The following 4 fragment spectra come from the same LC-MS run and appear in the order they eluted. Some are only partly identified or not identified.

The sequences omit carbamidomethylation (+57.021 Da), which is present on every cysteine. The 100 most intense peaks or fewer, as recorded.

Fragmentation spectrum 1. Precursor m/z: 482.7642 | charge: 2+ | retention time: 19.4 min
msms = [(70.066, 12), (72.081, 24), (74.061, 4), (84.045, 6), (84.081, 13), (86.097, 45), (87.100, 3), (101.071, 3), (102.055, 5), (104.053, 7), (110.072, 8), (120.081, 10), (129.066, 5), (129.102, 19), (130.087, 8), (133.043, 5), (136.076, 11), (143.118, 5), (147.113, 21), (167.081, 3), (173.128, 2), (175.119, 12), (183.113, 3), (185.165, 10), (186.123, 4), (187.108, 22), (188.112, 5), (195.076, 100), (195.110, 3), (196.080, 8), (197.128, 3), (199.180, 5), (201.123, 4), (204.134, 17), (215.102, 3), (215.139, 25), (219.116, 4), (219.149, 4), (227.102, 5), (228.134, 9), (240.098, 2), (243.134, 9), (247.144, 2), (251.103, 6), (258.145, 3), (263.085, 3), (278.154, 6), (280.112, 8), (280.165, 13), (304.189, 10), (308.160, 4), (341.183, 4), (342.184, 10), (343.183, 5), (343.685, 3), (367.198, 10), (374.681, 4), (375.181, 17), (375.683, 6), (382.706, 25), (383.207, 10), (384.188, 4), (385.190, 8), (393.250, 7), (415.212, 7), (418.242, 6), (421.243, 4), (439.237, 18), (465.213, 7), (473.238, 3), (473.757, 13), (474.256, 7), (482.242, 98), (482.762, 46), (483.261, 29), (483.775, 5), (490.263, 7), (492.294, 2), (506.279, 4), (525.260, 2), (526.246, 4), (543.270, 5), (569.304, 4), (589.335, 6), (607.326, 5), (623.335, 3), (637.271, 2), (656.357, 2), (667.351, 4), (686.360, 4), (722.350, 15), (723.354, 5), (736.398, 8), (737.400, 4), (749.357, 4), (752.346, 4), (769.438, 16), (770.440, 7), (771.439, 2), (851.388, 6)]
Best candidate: AGVFVTNQK via the M+1 peak
Confidence in the match: 65%
Could also be: anything else, 35%
Fragment matches: 72.081 Imm-V, 74.061 Imm-T, 84.045 Imm-Q-17, 84.081 Imm-K-17, 101.071 a2, 120.081 Imm-F, 129.066 b2, 129.102 y1-18, 130.087 y1-17, 147.113 y1, 228.134 b3, 258.145 y2-17, 418.242 y7^2, 473.238 y4-17, 473.757 parent-17^2, 474.256 parent-17^2 iso1, 490.263 y4, 589.335 y5, 736.398 y6, 737.400 y6 iso1

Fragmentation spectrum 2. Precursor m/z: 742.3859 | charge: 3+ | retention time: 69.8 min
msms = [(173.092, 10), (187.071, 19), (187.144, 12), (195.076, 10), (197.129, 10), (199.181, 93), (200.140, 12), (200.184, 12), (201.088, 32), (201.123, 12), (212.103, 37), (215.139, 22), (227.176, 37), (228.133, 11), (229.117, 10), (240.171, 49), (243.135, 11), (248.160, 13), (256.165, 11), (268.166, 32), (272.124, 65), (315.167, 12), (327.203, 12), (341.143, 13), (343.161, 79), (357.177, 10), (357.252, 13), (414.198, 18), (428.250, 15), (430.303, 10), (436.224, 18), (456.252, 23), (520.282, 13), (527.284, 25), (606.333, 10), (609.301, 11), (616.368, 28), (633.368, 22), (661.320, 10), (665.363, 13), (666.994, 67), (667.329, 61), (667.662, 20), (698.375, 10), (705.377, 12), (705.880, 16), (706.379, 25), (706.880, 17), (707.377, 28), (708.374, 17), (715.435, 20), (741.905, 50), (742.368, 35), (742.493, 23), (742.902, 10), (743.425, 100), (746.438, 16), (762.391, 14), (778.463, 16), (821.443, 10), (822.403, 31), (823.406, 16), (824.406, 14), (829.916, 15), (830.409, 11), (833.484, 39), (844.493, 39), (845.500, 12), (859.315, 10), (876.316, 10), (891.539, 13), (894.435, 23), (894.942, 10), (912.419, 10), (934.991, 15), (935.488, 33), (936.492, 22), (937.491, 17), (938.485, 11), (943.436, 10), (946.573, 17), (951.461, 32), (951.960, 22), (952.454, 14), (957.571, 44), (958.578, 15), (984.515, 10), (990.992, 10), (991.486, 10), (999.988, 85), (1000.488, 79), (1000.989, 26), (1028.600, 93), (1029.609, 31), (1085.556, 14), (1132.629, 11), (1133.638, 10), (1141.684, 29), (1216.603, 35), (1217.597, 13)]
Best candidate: IIPNESEGTLTIIDTGIGMTK with a sodium ion in place of a proton (+21.982 Da) (unlocalised)
Confidence in the match: 90%
From protein: Heat shock protein 83 (PSYICH_LOCUS6108, A0A9P0GD21)
Fragment matches: 199.181 a2, 200.184 a2 iso1, 227.176 b2, 228.133 internal GIG, 248.160 y2, 341.143 internal PNE, 436.224 y4, 606.333 y6, 666.994 y19^3, 667.329 y19^3 iso1, 667.662 y19^3 iso2, 707.377 y7, 708.374 y7 iso1, 822.403 y8, 823.406 y8 iso1, 824.406 y8 iso2, 829.916 y16^2, 894.435 y17^2, 894.942 y17^2 iso1, 935.488 y9, 936.492 y9 iso1, 937.491 y9 iso2, 951.461 y18^2, 951.960 y18^2 iso1, 952.454 y18^2 iso2, 999.988 y19^2, 1000.488 y19^2 iso1, 1000.989 y19^2 iso2

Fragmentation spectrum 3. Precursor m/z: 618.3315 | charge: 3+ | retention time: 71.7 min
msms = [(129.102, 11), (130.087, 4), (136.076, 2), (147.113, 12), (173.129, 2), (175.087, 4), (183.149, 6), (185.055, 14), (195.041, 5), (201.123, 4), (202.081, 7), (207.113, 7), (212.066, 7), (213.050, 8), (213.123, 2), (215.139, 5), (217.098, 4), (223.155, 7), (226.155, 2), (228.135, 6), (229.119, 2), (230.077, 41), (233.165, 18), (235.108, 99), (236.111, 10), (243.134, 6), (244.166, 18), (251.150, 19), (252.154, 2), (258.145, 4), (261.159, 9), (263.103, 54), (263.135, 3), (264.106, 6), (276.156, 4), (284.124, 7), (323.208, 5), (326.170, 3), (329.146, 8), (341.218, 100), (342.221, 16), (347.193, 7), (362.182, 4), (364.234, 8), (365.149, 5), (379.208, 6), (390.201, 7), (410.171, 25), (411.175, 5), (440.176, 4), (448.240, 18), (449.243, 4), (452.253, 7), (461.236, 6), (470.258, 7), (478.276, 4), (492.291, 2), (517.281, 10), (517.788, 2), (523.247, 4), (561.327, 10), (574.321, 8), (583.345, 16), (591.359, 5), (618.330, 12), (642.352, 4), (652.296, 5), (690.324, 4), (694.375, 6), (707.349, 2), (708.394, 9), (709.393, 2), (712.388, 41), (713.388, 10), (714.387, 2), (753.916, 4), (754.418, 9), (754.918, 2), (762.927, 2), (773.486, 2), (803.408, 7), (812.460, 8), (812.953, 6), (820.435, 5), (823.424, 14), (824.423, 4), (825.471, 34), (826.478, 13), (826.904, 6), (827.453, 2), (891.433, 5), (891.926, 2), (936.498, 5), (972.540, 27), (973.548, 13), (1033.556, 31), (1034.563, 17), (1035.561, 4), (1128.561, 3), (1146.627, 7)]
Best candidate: NN(+0.98)VQIHLPLDFITAEK
Confidence in the match: 80%
Could also be: N(+0.98)NVQIHLPLDFITAEK, 15%
These differ only in where the modification sits.
From protein: Phosphoglycerate kinase (PSYICH_LOCUS11783, A0A9P0D9P9)
Fragment matches under the best match: 129.102 y1-18, 130.087 y1-17, 147.113 y1, 202.081 a2, 212.066 b2-18, 213.050 b2-17, 230.077 b2, 258.145 y2-18, 276.156 y2, 326.170 internal PLD, 329.146 b3, 341.218 internal VQI, 342.221 internal VQI iso1, 347.193 y3, 364.234 internal IHL, 379.208 internal QIH, 440.176 b4-17, 448.240 y4, 449.243 y4 iso1, 478.276 internal VQIH, 492.291 internal QIHL, 517.281 y9^2, 561.327 y5, 618.330 parent^3, 642.352 y11^2, 690.324 b6-17, 694.375 b12-18^2, 707.349 b6, 708.394 y6, 709.393 y6 iso1, 754.418 y13-17^2, 754.918 y13-17^2 iso1, 762.927 y13^2, 803.408 b7-17, 812.460 y14^2, 820.435 b7, 823.424 y7, 824.423 y7 iso1, 936.498 y8, 1033.556 y9, 1034.563 y9 iso1, 1035.561 y9 iso2, 1128.561 b10-17, 1146.627 y10

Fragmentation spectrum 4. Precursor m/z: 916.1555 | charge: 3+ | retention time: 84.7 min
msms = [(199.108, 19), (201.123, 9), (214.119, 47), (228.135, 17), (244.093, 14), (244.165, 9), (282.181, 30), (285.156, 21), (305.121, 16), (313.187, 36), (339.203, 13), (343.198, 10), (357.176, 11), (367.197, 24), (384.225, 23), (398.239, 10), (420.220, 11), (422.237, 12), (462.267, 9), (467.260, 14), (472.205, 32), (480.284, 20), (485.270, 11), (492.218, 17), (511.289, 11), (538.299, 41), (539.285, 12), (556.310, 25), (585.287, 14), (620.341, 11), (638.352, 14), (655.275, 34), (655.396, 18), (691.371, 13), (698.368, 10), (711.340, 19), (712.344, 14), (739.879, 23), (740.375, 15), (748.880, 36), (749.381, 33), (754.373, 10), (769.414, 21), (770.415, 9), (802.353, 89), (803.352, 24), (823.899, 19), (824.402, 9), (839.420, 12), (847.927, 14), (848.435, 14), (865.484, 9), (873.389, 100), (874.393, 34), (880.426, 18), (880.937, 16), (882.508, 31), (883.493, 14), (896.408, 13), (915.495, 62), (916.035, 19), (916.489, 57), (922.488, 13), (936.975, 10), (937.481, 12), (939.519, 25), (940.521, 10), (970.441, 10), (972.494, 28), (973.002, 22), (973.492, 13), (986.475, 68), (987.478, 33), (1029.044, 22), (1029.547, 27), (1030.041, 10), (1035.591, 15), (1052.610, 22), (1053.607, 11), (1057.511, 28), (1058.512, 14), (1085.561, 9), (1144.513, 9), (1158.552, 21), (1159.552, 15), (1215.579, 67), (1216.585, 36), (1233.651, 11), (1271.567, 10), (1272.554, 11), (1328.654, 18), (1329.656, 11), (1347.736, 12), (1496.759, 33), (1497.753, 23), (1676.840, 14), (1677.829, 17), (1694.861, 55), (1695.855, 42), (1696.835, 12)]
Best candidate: NVVATAVNLGIPTPALGTALAFYD(-18.01)GYR
Confidence in the match: 85%
Could also be: anything else, 15%
Elemental formula: C127H196N32O36
From protein: 6-phosphogluconate dehydrogenase, decarboxylating (PSYICH_LOCUS13550, A0A9P0D8A9)
Fragment matches: 199.108 internal PT, 214.119 b2, 228.135 internal NL, 282.181 internal PAL, 285.156 internal AVN, 313.187 b3, 339.203 internal PALG, 343.198 internal VATA, 367.197 b4-17, 384.225 b4, 398.239 internal AVNL, 467.260 b5-18, 480.284 internal PTPAL, 485.270 b5, 492.218 y4, 511.289 internal PALGTA, 538.299 b6-18, 539.285 b6-17, 556.310 b6, 638.352 b7-17, 655.275 y5, 739.879 y14-18^2, 740.375 y14-18^2 iso1, 748.880 y14^2, 749.381 y14^2 iso1, 769.414 b8, 770.415 b8 iso1, 802.353 y6, 803.352 y6 iso1, 839.420 y16-17^2, 847.927 y16^2, 848.435 y16^2 iso1, 865.484 b9-17, 873.389 y7, 874.393 y7 iso1, 882.508 b9, 922.488 b10-17, 939.519 b10, 940.521 b10 iso1, 986.475 y8, 987.478 y8 iso1, 1035.591 b11-17, 1052.610 b11, 1053.607 b11 iso1, 1057.511 y9, 1058.512 y9 iso1, 1158.552 y10, 1159.552 y10 iso1, 1215.579 y11, 1216.585 y11 iso1, 1328.654 y12, 1329.656 y12 iso1, 1496.759 y14, 1497.753 y14 iso1, 1676.840 y16-18, 1677.829 y16-17, 1694.861 y16, 1695.855 y16 iso1

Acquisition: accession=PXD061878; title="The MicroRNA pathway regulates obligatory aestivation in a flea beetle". Organism of origin: Psylliodes chrysocephalus. Sample details: material: whole body, adult females (pool of 4). enzyme=trypsin. Peptides were fragmented with HCD and the spectra were recorded on Q Exactive.